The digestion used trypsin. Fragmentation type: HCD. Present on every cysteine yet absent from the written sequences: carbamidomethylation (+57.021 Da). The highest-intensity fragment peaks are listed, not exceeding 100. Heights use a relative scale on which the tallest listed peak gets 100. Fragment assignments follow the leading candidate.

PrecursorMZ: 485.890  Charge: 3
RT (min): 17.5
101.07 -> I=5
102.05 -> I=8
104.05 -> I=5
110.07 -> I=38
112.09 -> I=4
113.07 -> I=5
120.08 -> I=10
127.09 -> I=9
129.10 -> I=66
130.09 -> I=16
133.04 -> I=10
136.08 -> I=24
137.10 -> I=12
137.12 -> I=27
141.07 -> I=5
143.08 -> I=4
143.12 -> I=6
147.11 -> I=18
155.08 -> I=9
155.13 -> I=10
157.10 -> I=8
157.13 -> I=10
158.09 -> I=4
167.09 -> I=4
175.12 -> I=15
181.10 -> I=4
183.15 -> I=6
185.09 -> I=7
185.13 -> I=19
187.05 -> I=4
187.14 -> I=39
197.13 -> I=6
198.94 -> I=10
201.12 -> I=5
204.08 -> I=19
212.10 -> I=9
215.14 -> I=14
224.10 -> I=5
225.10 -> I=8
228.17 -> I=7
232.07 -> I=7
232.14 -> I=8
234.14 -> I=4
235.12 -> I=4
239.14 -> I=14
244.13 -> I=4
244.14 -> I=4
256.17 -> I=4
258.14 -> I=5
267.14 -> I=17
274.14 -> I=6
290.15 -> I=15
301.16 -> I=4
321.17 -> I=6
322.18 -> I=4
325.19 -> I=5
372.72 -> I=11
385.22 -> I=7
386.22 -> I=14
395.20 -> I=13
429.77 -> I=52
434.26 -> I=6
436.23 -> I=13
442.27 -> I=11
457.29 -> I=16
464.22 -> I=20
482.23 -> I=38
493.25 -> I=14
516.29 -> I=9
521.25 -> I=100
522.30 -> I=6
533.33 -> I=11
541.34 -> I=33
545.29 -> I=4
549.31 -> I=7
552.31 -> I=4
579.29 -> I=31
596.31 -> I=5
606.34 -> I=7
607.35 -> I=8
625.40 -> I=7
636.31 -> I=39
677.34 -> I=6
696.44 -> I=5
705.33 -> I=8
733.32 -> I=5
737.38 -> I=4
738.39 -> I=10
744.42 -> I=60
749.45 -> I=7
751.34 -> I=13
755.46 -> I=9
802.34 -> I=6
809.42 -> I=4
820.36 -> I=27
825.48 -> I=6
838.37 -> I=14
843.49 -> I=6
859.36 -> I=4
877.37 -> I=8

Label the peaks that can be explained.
{"175.12": "y1+", "232.14": "y2+", "395.20": "y3+", "482.23": "y4+", "579.29": "y5+", "290.15": "y5++", "636.31": "y6+", "751.34": "y7+", "838.37": "y8+", "244.14": "b2+", "301.16": "b3+", "464.22": "b4+", "521.25": "b5+", "705.33": "b7+", "820.36": "b8+", "877.37": "b9+", "158.09": "y1-NH3+", "733.32": "y7-H2O+", "224.10": "b4-NH3++", "802.34": "b8-H2O+", "859.36": "b9-H2O+", "436.23": "a4+", "493.25": "a5+", "677.34": "a7+", "112.09": "imm R-NH3", "136.08": "imm Y"}

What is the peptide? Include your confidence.
RSGYGPSDGPSYGR (prob. 99%)

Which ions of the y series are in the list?
y1, y2, y3, y4, y5, y6, y7 and y8.

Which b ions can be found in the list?
b2, b3, b4, b5, b7, b8 and b9.

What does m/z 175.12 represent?
What appears at m/z 175.12 is y1+, namely the last residue (R), charge 1+.